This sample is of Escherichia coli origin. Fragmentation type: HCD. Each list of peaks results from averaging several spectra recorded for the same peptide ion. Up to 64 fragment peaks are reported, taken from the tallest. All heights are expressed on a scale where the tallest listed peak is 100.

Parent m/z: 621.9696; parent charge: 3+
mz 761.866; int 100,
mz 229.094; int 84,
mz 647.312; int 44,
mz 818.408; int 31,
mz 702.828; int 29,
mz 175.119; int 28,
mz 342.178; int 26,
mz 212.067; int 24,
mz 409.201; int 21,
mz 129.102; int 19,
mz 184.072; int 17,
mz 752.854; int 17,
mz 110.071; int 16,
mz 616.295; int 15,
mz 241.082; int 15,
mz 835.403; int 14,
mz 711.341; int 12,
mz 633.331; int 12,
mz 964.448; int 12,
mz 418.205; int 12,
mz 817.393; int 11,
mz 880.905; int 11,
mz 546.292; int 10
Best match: NNITQGSGKEW[+15.9949]SKQDR
Reliability: very high, 99%
Alternative assignments: none in contention
Elemental formula: C76H122N26O29
Calculated monoisotopic mass: 1862.8871 Da
Bond coverage: 9 of 15
Fragment matches: 175.119 y1, 418.205 y3, 633.331 y5, 835.403 y6, 964.448 y7, 647.312 y11^2, 711.341 y12^2, 761.866 y13^2, 818.408 y14^2, 229.094 b2, 342.178 b3, 616.295 b11^2, 817.393 y6-18, 409.201 y6-18^2, 702.828 y12-17^2, 752.854 y13-18^2, 212.067 b2-17